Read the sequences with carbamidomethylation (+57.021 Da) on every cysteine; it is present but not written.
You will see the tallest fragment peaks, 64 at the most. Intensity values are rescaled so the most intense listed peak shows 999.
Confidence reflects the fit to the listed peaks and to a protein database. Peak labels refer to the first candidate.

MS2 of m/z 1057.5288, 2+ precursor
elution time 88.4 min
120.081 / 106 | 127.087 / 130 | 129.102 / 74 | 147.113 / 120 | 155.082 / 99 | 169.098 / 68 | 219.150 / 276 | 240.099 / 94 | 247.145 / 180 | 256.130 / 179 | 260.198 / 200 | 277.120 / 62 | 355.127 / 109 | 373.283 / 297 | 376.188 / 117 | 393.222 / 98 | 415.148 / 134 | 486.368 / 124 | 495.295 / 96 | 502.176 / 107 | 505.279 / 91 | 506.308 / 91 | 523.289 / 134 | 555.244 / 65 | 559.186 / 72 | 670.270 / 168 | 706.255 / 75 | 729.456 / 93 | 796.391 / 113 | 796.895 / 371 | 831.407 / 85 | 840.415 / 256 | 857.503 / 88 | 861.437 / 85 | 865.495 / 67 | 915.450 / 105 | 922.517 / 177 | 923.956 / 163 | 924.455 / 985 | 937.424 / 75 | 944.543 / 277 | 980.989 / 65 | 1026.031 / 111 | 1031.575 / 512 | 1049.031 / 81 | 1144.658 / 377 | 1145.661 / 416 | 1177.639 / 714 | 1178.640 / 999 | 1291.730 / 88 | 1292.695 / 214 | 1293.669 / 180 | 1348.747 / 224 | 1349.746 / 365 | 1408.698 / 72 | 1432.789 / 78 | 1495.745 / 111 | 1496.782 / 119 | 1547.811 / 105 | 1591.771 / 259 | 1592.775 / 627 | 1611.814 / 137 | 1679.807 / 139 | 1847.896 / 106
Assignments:
147.113,y1+
260.198,y2+
373.283,y3+
486.368,y4+
729.456,y6+
944.543,y8+
1031.575,y9+
1144.658,y10+
1291.730,y11+
1348.747,y12+
247.145,b2+
376.188,b3+
129.102,y1-H2O+
861.437,y15-NH3++
219.150,a2+
120.081,Imm-F
1145.661,y10+ iso1
1349.746,y12+ iso1
Suggested sequence: VFEQDM[+15.9949]GFLSSQNEILLK
Confidence: 0.99
Modifications: oxidation on M6
Elemental formula: C94H148N22O31S
Theoretical neutral mass: 2113.0402 Da
Share of listed intensity explained: 32%
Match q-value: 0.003

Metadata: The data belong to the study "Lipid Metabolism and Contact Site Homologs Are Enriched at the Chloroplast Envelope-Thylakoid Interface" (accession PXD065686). Origin (species): Lathyrus oleraceus. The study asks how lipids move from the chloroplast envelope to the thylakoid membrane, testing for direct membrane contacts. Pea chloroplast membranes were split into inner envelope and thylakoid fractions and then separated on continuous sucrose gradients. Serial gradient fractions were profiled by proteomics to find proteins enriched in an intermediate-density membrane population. Sample conditions: material: chloroplast membrane fraction; extract: sucrose gradient membrane fraction, in-gel tryptic digest. The proteins were cleaved with trypsin. The peptides were measured on Orbitrap Eclipse.